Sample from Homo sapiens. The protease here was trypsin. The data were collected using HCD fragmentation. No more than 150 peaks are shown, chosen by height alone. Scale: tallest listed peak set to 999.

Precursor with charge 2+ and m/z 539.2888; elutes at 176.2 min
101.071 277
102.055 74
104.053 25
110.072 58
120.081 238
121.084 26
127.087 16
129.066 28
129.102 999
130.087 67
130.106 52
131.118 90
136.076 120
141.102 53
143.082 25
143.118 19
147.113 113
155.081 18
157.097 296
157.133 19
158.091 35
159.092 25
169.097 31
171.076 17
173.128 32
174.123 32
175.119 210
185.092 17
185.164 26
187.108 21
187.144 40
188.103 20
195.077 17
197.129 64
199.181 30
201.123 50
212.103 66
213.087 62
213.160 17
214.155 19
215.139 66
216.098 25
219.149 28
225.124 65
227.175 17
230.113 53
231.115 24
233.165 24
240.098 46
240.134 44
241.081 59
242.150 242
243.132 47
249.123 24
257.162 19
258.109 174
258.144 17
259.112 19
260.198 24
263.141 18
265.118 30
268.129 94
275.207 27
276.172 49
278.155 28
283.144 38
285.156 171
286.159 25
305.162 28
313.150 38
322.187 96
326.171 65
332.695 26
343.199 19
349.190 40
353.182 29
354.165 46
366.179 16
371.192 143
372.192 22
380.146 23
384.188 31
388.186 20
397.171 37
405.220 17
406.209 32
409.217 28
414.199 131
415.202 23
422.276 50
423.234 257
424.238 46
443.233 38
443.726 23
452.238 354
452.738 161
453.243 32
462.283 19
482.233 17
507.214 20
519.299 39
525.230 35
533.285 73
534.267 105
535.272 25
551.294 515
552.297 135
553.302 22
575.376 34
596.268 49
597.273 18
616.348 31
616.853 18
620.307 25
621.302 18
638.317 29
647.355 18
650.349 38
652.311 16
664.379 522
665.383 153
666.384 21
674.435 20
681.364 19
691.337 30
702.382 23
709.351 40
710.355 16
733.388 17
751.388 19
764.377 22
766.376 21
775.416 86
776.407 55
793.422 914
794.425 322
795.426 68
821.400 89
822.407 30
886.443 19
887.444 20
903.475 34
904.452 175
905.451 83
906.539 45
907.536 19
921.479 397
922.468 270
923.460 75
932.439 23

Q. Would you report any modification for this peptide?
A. Yes, specifically carbamylation on the N-terminus.

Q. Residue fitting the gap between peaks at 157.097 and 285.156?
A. Difference 128.059, in line with glutamine (Q) (residue mass 128.059).

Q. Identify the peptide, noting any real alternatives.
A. {"[Carbamyl]-IQEIQTFR": "near certain"}

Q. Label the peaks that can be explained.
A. 101.071 = immonium Q | 102.055 = immonium E | 120.081 = immonium F | 121.084 = immonium F M+1 | 129.102 = a(1) | 130.106 = a(1) M+1 | 157.097 = b(1) | 158.091 = y(1)-NH3 | 175.119 = y(1) | 212.103 = internal-QT-H2O | 214.155 = internal-IQ-CO | 215.139 = internal-EI-CO | 225.124 = internal-EI-H2O | 230.113 = internal-QT | 231.115 = internal-TF-H2O | 240.098 = internal-QE-H2O | 242.150 = internal-IQ | 243.132 = internal-EI | 249.123 = internal-TF | 257.162 = a(2) | 258.109 = internal-QE | 259.112 = internal-QE M+1 | 268.129 = b(2)-NH3 | 285.156 = b(2) | 286.159 = b(2) M+1 | 305.162 = y(2)-NH3 | 322.187 = y(2) | 332.695 = y(5)(2+) | 343.199 = internal-IQT | 353.182 = internal-QEI-H2O | 371.192 = internal-QEI | 372.192 = internal-QEI M+1 | 397.171 = b(3)-NH3 | 406.209 = y(3)-NH3 | 414.199 = b(3) | 415.202 = b(3) M+1 | 423.234 = y(3) | 424.238 = y(3) M+1 | 452.238 = y(7)-H2O(2+) | 452.738 = y(7)-H2O(2+) M+1 | 453.243 = y(7)-H2O(2+) M+2 | 533.285 = y(4)-H2O | 534.267 = y(4)-NH3 | 535.272 = y(4)-NH3 M+1 | 551.294 = y(4) | 552.297 = y(4) M+1 | 553.302 = y(4) M+2 | 638.317 = b(5)-NH3 | 647.355 = y(5)-NH3 | 664.379 = y(5) | 665.383 = y(5) M+1 | 666.384 = y(5) M+2 | 775.416 = y(6)-H2O | 793.422 = y(6) | 794.425 = y(6) M+1 | 795.426 = y(6) M+2 | 903.475 = y(7)-H2O | 904.452 = y(7)-NH3 | 905.451 = y(7)-NH3 M+1 | 921.479 = y(7)

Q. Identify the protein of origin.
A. Adenylyl cyclase-associated protein 2 (CAP2, P40123), residues 114 to 121.